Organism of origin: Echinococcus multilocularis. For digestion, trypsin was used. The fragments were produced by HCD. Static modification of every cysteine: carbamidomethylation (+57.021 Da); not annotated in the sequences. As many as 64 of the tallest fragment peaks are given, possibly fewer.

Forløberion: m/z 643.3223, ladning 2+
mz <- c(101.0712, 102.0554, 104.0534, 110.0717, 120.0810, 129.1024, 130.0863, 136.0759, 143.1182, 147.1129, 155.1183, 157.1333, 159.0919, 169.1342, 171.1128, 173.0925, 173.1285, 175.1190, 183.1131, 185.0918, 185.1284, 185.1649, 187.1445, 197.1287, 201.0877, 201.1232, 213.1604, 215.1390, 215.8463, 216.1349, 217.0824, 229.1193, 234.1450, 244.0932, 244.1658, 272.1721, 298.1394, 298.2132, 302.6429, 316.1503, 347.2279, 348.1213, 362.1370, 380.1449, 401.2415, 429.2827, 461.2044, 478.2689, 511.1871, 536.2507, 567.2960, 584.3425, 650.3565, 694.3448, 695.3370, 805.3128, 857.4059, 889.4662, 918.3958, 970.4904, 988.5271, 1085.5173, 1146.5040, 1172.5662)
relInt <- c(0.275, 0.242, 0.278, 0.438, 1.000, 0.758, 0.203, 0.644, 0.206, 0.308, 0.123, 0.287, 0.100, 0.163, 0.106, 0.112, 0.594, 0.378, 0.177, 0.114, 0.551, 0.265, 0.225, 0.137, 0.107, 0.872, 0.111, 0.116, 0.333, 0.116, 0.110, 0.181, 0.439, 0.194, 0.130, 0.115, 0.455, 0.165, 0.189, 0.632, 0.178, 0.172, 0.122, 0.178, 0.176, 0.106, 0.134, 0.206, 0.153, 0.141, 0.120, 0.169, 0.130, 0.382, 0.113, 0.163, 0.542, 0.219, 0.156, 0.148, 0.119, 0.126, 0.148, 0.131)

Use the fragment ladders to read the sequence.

Precursor neutral mass is 1284.630 Da (m/z 643.3223, charge state 2+).

Series: y; read from: C-terminus; start: water plus a proton (19.018):
y1 147.1129: +128.0951 = K
y2 234.1450: +87.0321 = S
y3 347.2279: +113.0829 = L/I
y4 478.2689: +131.0410 = M
y6 694.3448: +216.0759 = possibly D + T, or E + S
y7 857.4059: +163.0611 = Y
y8 970.4904: +113.0845 = L/I
y9 1085.5173: +115.0269 = D
End of the y ladder to MH+: 200.12 = possibly L/I + S, or T + V

b ions: N-terminus first, starting mass one proton (1.007):
b2 201.1232: +200.1159 = possibly L/I + S, or T + V
b3 316.1503: +115.0271 = D

Together the steps give [200.1159]DLY[216.0759]MLSK, with each open stretch written as its mass. L stands for leucine or isoleucine, which have the same mass.

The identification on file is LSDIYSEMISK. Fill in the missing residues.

200.1159 Da is LS, whose residues add up to 200.116.
216.0759 Da is SE, whose residues add up to 216.075.
The whole peptide comes to 1284.627 Da, against 1284.630 measured.

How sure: very strong
Annotated peaks:
* 147.1129 = y1
* 234.1450 = y2
* 347.2279 = y3
* 478.2689 = y4
* 694.3448 = y6
* 857.4059 = y7
* 970.4904 = y8
* 1085.5173 = y9
* 201.1232 = b2
* 316.1503 = b3
* 129.1024 = y1-H2O
* 130.0863 = y1-NH3
* 216.1349 = y2-H2O
* 183.1131 = b2-H2O
* 298.1394 = b3-H2O
* 173.1285 = a2
* 348.1213 = int. SEM
* 362.1370 = int. YSE-H2O
* 380.1449 = int. YSE
* 461.2044 = int. SEMI
* 511.1871 = int. YSEM
* 102.0554 = Imm-E
* 104.0534 = Imm-M
* 136.0759 = Imm-Y